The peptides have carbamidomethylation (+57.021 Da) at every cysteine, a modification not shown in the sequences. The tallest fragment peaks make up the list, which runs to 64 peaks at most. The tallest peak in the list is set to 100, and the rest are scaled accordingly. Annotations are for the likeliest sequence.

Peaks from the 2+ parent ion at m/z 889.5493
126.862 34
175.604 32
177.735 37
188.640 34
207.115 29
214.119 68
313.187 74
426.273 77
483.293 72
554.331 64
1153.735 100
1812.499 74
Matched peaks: y12 (1153.74) | b2 +(+43.01)-VA (214.12) | b3 +V (313.19) | b4 +L (426.27) | b5 +G (483.29) | b6 +A (554.33)
Sequence: (+43.01)-VAVLGAAGGIGQALALLLK
Conf.: low, 40%

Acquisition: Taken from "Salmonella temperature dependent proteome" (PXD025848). The sample derives from Salmonella enterica subsp. enterica serovar Typhimurium str. 14028S. The sample: strain: 14028s (NCTC 12023); genotype: wild type; material: whole cell lysate; treatment: growth temperature 20 °C; medium: LB medium. Proteolysis: trypsin. MS instrument: Q Exactive.